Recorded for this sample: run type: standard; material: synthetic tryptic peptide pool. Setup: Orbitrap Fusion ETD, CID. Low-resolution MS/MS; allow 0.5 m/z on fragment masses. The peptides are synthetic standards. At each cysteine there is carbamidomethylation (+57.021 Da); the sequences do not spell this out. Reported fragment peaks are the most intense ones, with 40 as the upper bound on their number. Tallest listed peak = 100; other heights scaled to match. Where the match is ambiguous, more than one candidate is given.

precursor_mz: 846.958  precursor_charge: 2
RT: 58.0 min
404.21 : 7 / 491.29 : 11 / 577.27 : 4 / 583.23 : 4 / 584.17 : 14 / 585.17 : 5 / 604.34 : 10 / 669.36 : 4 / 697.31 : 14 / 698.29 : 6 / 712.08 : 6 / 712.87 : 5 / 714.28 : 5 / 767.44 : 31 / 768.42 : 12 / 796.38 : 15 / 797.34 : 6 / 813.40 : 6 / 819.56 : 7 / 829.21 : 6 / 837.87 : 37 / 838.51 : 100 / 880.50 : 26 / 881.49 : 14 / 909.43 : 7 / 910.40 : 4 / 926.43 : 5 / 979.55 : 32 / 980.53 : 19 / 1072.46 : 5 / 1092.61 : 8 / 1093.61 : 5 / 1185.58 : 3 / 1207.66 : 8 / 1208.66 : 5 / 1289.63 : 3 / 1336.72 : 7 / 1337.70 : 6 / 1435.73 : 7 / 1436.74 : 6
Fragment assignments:
mz,ion
404.21,y4
491.29,y5
583.23,b5-H2O
584.17,b5-NH3
585.17,b5-NH3 iso1
604.34,y6
697.31,b6-NH3
698.29,b6-NH3 iso1
714.28,b6
767.44,y7
768.42,y7 iso1
796.38,b7-NH3
797.34,b7-NH3 iso1
813.40,b7
837.87,precursor-H2O^2+
880.50,y8
881.49,y8 iso1
909.43,b8-NH3
910.40,b8-NH3 iso1
926.43,b8
979.55,y9
980.53,y9 iso1
1072.46,b9-NH3
1092.61,y10
1093.61,y10 iso1
1185.58,b10-NH3
1207.66,y11
1208.66,y11 iso1
1289.63,b11
1336.72,y12
1337.70,y12 iso1
1435.73,y13
1436.74,y13 iso1
Match: QEVEDIVIYLSSLGK [99%]
Modified residues: none; Theoretical neutral mass: 1691.8982 Da; Share of listed intensity explained: 73%; Bond coverage: 10 of 14; Precursor neutral mass: 1691.901 Da